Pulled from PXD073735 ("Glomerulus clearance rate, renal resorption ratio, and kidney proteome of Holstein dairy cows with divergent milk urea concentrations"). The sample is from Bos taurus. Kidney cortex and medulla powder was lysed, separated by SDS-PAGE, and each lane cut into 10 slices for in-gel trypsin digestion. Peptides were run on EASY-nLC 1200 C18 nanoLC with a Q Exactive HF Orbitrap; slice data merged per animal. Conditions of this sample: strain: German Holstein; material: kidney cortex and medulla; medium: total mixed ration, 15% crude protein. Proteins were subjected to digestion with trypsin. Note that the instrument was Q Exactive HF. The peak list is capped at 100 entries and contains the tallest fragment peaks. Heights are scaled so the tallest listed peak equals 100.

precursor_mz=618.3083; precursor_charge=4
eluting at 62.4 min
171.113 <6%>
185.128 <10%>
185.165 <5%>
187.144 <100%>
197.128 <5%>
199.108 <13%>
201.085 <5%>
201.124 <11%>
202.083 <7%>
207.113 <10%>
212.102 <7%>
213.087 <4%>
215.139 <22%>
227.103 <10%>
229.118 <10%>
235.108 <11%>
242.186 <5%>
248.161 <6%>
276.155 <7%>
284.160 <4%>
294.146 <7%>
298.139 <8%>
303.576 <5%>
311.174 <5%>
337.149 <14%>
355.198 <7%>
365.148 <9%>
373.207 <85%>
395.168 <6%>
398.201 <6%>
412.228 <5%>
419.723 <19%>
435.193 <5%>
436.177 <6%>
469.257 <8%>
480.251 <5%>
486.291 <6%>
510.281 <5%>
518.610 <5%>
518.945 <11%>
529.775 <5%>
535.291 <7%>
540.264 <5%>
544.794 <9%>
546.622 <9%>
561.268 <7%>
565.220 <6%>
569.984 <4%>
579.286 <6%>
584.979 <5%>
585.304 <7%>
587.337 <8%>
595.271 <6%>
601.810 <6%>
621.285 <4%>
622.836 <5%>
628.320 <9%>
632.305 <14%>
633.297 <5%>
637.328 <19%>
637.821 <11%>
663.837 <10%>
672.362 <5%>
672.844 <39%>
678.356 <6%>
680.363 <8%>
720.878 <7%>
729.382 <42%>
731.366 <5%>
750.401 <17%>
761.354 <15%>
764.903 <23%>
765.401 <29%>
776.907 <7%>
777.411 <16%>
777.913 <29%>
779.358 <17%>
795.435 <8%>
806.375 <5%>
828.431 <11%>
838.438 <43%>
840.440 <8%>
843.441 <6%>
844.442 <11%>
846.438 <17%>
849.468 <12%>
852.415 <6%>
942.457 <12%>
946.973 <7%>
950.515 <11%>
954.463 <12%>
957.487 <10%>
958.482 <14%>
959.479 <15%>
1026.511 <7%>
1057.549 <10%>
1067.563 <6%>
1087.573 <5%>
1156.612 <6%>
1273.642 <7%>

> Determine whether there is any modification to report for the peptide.
No, nothing to report.

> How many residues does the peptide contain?
23 amino acid residues.

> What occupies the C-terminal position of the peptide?
Lysine, i.e. K.

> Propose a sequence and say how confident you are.
TISGGYAEYALAADHTVYTLPEK
Confidence in the match: 0.99
Not ruled out: none

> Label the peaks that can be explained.
185.13 [int(AL)], 187.14 [a2], 197.13 [b2-H2O], 199.11 [int(PE-CO)], 201.09 [int(AE)], 201.12 [int(IS)], 202.08 [int(SGG)], 207.11 [int(YA-CO)], 215.14 [b2], 227.10 [int(PE)], 235.11 [int(YA)], 276.16 [y2], 284.16 [b3-H2O], 355.20 [y3-H2O], 365.15 [int(SGGY)], 373.21 [y3], 395.17 [int(AADH)], 398.20 [b5-H2O], 469.26 [y4-NH3], 486.29 [y4], 510.28 [y14 3+], 535.29 [y9-H2O 2+], 561.27 [b6-H2O], 579.29 [b6], 587.34 [y5], 601.81 [y10 2+], 628.32 [y11-H2O 2+], 632.31 [b7-H2O], 637.33 [y11 2+], 663.84 [y12-H2O 2+], 672.84 [y12 2+], 720.88 [y13-NH3 2+], 729.38 [y13 2+], 750.40 [y6], 761.35 [b8-H2O], 764.90 [y14 2+], 765.40 [y14 2+ isotope], 779.36 [b8], 846.44 [y15 2+], 849.47 [y7], 942.46 [b18 2+], 950.52 [y8], 1087.57 [y9], 1273.64 [y11]

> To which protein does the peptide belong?
Zeta-crystallin (CRYZ, O97764), residues 98 to 120.

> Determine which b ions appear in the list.
b2, b6, b8 and b18.